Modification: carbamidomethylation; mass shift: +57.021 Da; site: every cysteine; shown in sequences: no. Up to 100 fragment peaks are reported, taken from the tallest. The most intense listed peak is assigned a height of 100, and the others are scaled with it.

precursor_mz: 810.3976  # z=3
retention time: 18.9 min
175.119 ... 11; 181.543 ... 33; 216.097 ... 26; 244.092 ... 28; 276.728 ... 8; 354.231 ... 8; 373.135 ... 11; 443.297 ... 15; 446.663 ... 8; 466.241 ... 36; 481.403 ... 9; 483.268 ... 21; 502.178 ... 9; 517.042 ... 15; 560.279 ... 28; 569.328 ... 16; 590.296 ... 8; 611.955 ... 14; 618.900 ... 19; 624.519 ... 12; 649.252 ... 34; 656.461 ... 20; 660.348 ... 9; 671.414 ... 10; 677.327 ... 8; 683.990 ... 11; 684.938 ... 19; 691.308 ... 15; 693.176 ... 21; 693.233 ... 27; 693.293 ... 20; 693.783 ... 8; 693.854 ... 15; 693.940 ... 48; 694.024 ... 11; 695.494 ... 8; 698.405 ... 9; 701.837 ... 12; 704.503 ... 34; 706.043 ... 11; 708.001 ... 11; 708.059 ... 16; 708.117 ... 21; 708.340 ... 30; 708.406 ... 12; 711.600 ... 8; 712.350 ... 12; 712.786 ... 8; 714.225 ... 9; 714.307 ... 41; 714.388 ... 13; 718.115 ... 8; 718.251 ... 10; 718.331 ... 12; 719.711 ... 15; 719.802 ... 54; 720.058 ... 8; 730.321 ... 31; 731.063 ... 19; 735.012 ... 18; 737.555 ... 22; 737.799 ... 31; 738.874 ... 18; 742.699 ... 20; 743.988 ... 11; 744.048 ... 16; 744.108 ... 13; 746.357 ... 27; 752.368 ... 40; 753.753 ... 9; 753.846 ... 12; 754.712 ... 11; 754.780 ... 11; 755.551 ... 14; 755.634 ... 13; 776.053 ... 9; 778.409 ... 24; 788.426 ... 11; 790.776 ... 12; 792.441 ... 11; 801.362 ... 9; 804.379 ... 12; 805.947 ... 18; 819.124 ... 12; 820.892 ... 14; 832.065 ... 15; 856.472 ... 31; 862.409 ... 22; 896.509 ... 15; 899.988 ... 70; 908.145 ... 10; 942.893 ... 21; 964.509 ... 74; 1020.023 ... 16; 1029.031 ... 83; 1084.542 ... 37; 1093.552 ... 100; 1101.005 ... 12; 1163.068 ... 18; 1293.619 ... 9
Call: NEEEESTSQIERPLSQEPAKK (0.90)
Modifications: none
Elemental formula: C100H165N29O41
Precursor error: -0.3 ppm
Explained intensity: 27%
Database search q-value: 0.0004
Organism: Homo sapiens
Observed mass: 2428.171 Da
Order not shown by the fragments: N1-E2, S8-Q9, I10-E17, P18-K21
Annotated peaks: 216.097 [a2]; 244.092 [b2]; 373.135 [b3]; 443.297 [y4]; 502.178 [b4]; 698.405 [y12²⁺]; 718.251 [b6]; 805.947 [y14²⁺]; 856.472 [y15²⁺]; 899.988 [y16²⁺]; 964.509 [y17²⁺]; 1020.023 [y18-H2O²⁺]; 1029.031 [y18²⁺]; 1084.542 [y19-H2O²⁺]; 1093.552 [y19²⁺]

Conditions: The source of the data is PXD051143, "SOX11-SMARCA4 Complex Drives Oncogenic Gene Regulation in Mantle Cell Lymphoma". The biological material was derived from Homo sapiens. Sample details: strain: JVM2; material: nuclear protein extract; genotype: BioID2-SOX11 fusion; treatment: doxycycline 0.1 ug/mL and biotin 50 uM; time: 24 h; extract: streptavidin pull-down of biotinylated proteins. Peptides were generated by digestion with trypsin. Recorded with HCD fragmentation (instrument: Orbitrap Fusion Lumos).